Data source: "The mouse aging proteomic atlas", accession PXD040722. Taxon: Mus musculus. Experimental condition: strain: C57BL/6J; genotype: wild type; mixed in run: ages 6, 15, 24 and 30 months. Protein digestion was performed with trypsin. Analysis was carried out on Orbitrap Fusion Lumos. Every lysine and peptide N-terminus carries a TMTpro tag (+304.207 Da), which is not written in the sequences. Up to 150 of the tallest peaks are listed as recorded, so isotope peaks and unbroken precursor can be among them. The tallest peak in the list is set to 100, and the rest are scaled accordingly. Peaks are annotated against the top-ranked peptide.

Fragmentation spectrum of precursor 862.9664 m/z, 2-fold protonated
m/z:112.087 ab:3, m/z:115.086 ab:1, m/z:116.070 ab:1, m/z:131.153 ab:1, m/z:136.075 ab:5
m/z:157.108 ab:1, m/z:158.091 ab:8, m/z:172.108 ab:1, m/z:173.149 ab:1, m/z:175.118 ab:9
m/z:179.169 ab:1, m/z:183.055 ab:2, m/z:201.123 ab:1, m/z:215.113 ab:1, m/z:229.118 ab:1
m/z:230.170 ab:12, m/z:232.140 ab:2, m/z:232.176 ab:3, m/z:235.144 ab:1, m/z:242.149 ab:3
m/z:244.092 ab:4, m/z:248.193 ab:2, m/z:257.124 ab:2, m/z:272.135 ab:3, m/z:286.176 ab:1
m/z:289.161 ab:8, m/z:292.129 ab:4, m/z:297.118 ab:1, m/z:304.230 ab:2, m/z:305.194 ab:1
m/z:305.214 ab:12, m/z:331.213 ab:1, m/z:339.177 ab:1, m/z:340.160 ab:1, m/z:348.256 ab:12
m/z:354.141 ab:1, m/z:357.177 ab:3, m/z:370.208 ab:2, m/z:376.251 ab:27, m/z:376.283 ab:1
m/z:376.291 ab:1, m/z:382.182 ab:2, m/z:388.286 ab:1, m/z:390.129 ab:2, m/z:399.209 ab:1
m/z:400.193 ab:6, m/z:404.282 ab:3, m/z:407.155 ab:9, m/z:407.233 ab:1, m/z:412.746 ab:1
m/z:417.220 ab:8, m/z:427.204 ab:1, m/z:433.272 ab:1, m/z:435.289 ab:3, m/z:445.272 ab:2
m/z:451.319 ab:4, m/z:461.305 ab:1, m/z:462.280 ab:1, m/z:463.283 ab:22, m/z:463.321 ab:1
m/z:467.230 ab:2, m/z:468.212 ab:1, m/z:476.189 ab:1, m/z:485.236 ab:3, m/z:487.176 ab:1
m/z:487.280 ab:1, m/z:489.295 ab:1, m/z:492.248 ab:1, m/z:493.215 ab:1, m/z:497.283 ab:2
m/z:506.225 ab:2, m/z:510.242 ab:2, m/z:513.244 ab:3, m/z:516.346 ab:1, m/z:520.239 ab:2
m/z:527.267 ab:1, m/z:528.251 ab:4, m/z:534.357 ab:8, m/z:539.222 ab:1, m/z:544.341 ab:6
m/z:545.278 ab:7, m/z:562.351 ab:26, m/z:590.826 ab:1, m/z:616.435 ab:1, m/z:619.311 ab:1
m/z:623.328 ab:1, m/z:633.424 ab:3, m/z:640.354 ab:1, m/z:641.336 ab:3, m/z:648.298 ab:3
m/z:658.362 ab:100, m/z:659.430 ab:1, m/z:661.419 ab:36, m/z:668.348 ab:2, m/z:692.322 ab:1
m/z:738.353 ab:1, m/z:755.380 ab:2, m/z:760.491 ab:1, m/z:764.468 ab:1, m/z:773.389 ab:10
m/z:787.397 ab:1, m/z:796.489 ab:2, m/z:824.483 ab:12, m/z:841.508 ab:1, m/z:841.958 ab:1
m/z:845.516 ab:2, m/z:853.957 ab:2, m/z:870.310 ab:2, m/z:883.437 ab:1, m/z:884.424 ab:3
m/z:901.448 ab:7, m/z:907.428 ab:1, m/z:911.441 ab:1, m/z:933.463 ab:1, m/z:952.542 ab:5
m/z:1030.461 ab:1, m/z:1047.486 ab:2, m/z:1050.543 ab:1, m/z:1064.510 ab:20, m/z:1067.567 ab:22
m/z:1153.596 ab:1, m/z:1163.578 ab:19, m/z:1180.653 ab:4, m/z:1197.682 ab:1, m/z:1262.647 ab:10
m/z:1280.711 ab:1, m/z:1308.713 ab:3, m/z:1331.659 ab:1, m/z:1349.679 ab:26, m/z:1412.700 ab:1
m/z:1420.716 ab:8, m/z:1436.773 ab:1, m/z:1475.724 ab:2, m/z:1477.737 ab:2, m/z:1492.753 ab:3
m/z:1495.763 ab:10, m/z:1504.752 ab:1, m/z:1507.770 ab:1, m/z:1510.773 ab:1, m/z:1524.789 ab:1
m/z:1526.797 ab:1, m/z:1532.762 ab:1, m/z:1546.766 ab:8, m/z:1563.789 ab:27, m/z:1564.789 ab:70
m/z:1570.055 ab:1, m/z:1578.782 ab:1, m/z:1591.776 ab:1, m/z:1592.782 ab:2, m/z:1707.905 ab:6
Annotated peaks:
- 175.118: y1
- 232.140: y2
- 289.161: y3
- 417.220: y4
- 545.278: y5
- 658.362: y6
- 773.389: y7
- 901.448: y8
- 1064.510: y9
- 1163.578: y10
- 1262.647: y11
- 1349.679: y12
- 376.251: b1
- 463.283: b2
- 562.351: b3
- 661.419: b4
- 824.483: b5
- 952.542: b6
- 1067.567: b7
- 1180.653: b8
- 1308.713: b9
- 1436.773: b10
- 157.108: y1-H2O
- 158.091: y1-NH3
- 215.113: y2-NH3
- 272.135: y3-NH3
- 399.209: y4-H2O
- 400.193: y4-NH3
- 528.251: y5-NH3
- 641.336: y6-NH3
- 755.380: y7-H2O
- 883.437: y8-H2O
- 884.424: y8-NH3
- 1047.486: y9-NH3
- 1331.659: y12-H2O
- 445.272: b2-H2O
- 544.341: b3-H2O
- 1050.543: b7-NH3
- 348.256: a1
- 435.289: a2
- 534.357: a3
- 633.424: a4
- 796.489: a5
- 1280.711: a9
- 853.957: precursor-H2O²⁺
- 201.123: internal DL-CO
- 229.118: internal DL
- 242.149: internal LQ
- 244.092: internal QD
- 257.124: internal QQ
- 286.176: internal SVV
- 292.129: internal YQ
- 357.177: internal QDL
- 370.208: internal LQQ
- 407.155: internal YQD
- 485.236: internal QDLQ
- 506.225: internal VYQD
- 520.239: internal YQDL
- 112.087: imm(R-NH3)
- 136.075: imm(Y)
- 305.214: intact tag
Interpretation: ASVVYQDLQQGGR
Confidence: almost certain, 99%
Alternative assignments: none found
Modifications: only the fixed ones
Calculated mass: 1723.9178 Da
Bond coverage: 12 of 12
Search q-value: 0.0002
Source protein: Lysophospholipase-like protein 1 (Lyplal1, Q3UFF7)
Location: 155-167
Taxon: Mus musculus
Neutral mass: 1723.918 Da